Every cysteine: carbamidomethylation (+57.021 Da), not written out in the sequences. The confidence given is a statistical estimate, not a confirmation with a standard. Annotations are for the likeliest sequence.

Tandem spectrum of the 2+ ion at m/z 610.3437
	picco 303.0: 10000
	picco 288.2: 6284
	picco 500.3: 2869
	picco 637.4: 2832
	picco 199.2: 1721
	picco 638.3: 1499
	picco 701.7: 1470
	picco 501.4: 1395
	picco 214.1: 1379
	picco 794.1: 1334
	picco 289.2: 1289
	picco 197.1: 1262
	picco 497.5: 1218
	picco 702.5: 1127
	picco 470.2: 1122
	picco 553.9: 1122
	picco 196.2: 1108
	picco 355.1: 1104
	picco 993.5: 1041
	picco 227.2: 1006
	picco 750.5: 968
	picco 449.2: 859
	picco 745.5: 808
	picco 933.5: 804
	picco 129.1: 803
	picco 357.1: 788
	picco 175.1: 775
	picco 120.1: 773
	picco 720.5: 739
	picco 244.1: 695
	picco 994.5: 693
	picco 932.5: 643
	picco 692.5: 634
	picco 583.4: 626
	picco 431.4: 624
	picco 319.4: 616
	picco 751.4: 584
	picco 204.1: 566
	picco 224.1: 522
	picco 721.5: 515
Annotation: 175.1 -> y1 +R, 288.2 -> y2 +L, 500.3 -> y4 +PD, 637.4 -> y5 +H, 319.4 -> y5^2, 750.5 -> y6 +I, 993.5 -> y8 +DQ, 497.5 -> y8^2, 553.9 -> y9^2 +L, 227.2 -> b2 +IL, 470.2 -> b4 +DQ, 583.4 -> b5 +I, 720.5 -> b6 +H, 932.5 -> b8 +PD, 199.2 -> a2, 692.5 -> a6, 638.3 -> y5 13C, 751.4 -> y6 13C, 994.5 -> y8 13C
Call: ILDQIHPDLR (prob. 99%)
Chemical formula: C54H90N16O16
Calculated mass: 1218.6721 Da
Precursor mass error: +0.6 ppm
Bonds covered: 7 of 9

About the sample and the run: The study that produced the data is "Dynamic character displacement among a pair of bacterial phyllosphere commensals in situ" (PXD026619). The study's record names Rhizobium sp. Leaf68 and Sphingomonas sp. Leaf257. Enzymatic digestion was performed using trypsin. Instrument: Orbitrap Fusion, HCD. Low-resolution MS/MS; allow 0.5 m/z on fragment masses.